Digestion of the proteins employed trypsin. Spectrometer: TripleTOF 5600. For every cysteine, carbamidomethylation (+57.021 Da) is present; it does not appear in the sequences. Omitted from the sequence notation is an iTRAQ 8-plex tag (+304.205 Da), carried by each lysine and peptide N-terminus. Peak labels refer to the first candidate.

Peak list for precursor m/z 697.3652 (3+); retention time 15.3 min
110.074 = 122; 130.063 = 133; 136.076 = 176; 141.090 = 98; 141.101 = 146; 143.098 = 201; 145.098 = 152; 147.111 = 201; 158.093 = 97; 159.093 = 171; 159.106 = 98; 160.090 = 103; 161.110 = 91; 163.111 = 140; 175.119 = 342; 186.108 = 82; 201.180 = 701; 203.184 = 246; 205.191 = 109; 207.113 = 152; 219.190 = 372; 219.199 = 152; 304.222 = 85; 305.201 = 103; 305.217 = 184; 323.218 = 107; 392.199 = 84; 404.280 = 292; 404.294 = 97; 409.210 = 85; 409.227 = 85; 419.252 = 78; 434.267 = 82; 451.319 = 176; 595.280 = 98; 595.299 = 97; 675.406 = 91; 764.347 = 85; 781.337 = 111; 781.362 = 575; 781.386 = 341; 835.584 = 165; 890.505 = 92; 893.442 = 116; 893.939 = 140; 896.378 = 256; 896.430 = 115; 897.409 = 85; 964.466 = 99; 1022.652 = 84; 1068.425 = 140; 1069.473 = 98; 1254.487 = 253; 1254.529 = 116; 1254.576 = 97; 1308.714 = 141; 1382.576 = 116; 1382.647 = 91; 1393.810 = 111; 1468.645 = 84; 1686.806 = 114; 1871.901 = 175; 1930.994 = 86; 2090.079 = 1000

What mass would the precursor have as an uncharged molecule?
The value is 2089.074 Da, the product of (m/z − 1.00728) and 3.

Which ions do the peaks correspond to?
y1-NH3 at 158.093, Imm-W at 159.093, y1 at 175.119, y3-NH3 at 392.199, b1 at 404.280, y3 at 409.227, y5 at 595.280, y6-NH3 at 764.347, y6 at 781.362, y7 at 896.378, b4 at 1022.652, y9 at 1068.425, y11 at 1254.487, y12 at 1686.806, prec at 2090.079

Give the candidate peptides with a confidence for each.
VKGEGDDWGESFR - 0.99

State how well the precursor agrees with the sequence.
Theoretical m/z 697.3636; mass error +2.3 ppm.

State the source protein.
Probable glucan 1,3-alpha-glucosidase (Ahy_A08g040975, A0A445C184), residues 192 to 204.